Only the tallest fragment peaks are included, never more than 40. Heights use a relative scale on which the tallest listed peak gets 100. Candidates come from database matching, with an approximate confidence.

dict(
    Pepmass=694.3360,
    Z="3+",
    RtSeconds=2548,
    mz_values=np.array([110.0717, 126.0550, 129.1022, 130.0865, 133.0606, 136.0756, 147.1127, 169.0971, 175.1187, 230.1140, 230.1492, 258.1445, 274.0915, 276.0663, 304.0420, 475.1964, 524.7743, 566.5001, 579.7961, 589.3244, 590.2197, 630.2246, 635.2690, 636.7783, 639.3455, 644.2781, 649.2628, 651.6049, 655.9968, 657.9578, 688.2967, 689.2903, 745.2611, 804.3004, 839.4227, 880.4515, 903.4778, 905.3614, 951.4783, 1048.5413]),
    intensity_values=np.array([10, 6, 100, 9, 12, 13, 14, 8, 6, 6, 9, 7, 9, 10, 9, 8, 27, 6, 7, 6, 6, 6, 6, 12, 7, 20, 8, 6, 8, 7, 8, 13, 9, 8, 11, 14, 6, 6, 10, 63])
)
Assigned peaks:
* 147.1127 = y1 +K
* 589.3244 = y5
* 880.4515 = y7 +YQ
* 951.4783 = y8 +A
* 1048.5413 = y9 +P
* 524.7743 = y9^2
* 639.3455 = y11^2 +TK
* 839.4227 = y15^2
* 903.4778 = y16^2 +K
* 655.9968 = y17^3 +C[+57.0215]
* 276.0663 = b2 +DC[+57.0215]
* 475.1964 = b4 +KA
* 590.2197 = b5 +D
* 689.2903 = b6 +V
* 905.3614 = b8 +DT
* 129.1022 = y1-18
* 130.0865 = y1-17
* 258.1445 = y2-17
* 169.0971 = PA internal
* 230.1492 = TK internal
* 136.0756 = immonium Y
Call: DC[+57.0215]KADVDTKPAYQNLSQK 99%
Elemental formula: C87H141N25O32S; Mass error: -1.6 ppm; Bond coverage: 13 of 17; Observed mass: 2079.986 Da

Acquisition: The material is from Homo sapiens. The sample: material: ejaculated spermatozoa. Proteins were cut into peptides with trypsin. Fragmentation was done with HCD.